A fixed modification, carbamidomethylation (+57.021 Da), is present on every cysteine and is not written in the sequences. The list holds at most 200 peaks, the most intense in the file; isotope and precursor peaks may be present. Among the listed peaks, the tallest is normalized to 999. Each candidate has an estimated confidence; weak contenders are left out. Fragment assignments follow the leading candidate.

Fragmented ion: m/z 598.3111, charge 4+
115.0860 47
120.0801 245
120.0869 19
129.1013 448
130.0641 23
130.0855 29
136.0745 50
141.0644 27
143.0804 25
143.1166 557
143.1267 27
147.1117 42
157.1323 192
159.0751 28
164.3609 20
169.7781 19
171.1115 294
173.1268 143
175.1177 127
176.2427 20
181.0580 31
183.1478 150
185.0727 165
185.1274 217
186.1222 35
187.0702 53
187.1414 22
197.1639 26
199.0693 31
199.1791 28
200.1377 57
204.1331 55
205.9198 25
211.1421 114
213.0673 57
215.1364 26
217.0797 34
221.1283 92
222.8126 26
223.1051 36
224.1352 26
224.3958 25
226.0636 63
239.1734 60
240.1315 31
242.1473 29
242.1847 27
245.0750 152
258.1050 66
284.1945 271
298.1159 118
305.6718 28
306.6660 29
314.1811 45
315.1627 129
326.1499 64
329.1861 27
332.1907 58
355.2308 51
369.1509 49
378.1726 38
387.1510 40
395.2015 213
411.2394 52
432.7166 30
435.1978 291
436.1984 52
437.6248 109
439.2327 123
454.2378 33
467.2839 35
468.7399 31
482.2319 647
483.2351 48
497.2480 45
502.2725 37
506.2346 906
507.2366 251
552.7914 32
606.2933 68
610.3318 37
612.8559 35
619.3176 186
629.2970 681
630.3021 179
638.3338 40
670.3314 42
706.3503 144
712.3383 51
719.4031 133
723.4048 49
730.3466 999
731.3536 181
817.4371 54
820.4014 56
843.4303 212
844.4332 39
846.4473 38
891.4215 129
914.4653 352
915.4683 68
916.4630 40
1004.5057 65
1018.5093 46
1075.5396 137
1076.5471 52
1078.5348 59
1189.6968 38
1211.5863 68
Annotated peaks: 175.1177: y1 +R | 395.2015: y3 +YG | 482.2319: y4 +S | 629.2970: y5 +F | 730.3466: y6 +T | 843.4303: y7 +L | 914.4653: y8 +A | 378.1726: y3-NH3 | 712.3383: y6-H2O | 1018.5093: b9-H2O | 120.0801: imm. F | 136.0745: imm. Y | 483.2351: y4 13C | 630.3021: y5 13C | 731.3536: y6 13C | 844.4332: y7 13C | 915.4683: y8 13C
Sequence: NAINRCPLPRPWALTFSYGR at M+1
Reliability: 85%
Close rivals: N(+0.98)AINRCPLPRPWALTFSYGR, probability 5%
Explained intensity: 34%; Cleavages seen: 7 of 19; Species: Homo sapiens; Order not shown by the fragments: N1-W12, Y18-G19

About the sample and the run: Sample origin: Homo sapiens. The method of fragmentation was HCD.